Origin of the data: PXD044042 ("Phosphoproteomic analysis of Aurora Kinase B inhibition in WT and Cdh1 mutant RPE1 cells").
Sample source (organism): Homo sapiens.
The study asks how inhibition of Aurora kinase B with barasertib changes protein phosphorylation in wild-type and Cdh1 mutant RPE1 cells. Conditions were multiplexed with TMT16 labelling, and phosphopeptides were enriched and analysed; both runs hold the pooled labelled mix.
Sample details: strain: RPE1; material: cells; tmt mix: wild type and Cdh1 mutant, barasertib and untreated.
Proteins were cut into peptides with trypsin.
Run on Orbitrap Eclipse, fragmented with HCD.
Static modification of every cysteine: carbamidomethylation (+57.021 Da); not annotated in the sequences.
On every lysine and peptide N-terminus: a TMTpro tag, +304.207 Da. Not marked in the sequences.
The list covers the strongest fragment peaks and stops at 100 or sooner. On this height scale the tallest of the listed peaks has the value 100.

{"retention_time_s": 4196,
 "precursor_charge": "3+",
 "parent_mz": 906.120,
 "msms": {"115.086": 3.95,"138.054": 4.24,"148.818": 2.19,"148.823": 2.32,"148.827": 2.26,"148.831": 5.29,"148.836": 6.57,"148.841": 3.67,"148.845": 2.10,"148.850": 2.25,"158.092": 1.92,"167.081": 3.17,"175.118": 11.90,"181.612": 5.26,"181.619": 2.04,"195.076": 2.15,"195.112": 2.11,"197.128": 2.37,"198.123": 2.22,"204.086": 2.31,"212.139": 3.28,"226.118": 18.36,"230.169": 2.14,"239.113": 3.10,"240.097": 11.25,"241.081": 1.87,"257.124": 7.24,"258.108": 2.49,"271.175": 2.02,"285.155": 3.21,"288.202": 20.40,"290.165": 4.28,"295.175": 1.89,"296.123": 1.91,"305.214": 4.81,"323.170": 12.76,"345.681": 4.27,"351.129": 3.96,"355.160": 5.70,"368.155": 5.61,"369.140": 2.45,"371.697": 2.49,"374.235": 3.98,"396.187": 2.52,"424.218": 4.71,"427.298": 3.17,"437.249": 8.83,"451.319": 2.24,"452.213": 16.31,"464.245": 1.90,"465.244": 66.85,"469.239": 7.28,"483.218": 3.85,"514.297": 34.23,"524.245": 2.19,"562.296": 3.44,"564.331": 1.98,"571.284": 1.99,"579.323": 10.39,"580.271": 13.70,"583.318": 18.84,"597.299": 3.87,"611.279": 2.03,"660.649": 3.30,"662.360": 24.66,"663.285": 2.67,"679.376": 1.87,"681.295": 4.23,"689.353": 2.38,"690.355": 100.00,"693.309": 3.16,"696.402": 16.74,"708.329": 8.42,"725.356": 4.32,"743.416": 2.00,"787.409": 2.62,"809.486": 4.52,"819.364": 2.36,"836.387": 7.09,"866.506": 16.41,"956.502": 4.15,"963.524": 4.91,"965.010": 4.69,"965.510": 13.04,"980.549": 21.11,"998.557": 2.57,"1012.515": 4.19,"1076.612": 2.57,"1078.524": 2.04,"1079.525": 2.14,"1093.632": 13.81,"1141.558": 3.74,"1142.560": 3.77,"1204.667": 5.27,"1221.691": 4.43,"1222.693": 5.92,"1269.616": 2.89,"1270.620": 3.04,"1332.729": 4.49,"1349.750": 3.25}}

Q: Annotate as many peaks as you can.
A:
175.118  y1 +R
288.202  y2 +L
514.297  y4 +PE
681.295  y5 +S[Phospho]
1078.524  y9
465.244  b1 +C
562.296  b2 +P
690.355  b3 +Q
787.409  b4 +P
1012.515  b6 +PQ
1141.558  b7 +E
1269.616  b8 +Q
158.092  y1-NH3
271.175  y2-NH3
583.318  y5-H3PO4
663.285  y5-H2O
696.402  y6-H3PO4
809.486  y7-H3PO4
866.506  y8-H3PO4
980.549  y9-H3PO4
1093.632  y10-H3PO4
1221.691  y11-H3PO4
1349.750  y12-H3PO4
965.010  y17-H3PO4^2
437.249  a1
662.360  a3
195.112  internal PP
198.123  internal PQ-CO
226.118  internal PQ
240.097  internal QE-H2O
257.124  internal QQ
258.108  internal QE
285.155  internal LNG
323.170  internal PQP
355.160  internal PQE
452.213  internal PPQE
483.218  internal PQEQ
580.271  internal PPQEQ
611.279  internal PQEQQ
708.329  internal PPQEQQ
305.214  tag ion
1079.525  y9 13C
1142.560  b7 13C
1222.693  y11-H3PO4 13C
1270.620  b8 13C

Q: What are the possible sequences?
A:
* CPQPPQEQQQLNGLIS[Phospho]PELR: 0.99

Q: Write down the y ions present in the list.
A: y1, y2, y4, y5 and y9.